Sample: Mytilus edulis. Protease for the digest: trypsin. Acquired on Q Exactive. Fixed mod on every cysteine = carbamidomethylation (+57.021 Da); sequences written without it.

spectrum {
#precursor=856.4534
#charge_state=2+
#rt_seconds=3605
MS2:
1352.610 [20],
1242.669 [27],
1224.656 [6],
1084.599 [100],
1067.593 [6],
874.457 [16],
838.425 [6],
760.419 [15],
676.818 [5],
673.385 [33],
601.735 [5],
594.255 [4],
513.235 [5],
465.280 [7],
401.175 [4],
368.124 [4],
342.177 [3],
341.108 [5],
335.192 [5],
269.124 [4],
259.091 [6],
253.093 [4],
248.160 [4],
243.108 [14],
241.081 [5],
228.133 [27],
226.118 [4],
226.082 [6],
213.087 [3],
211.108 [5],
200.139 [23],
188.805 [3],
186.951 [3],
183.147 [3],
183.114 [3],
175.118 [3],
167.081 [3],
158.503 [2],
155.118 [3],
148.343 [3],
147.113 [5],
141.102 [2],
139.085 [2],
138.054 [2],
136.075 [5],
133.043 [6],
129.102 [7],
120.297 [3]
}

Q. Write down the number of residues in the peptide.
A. Number of residues: 16.

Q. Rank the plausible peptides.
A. NLNQGTPINSPQLSTK
Confidence in the match: 99%
Other contenders: none close

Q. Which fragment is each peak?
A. y1-H2O (129.102); y1 (147.113); a2 (200.139); b2-NH3 (211.108); internal PQ (226.118); b2 (228.133); internal NQ (243.108); y2 (248.160); y3 (335.192); b3 (342.177); internal NQGT (401.175); y6 (673.385); y7 (760.419); y8 (874.457); y10 (1084.599); y12-H2O (1224.656); y12 (1242.669)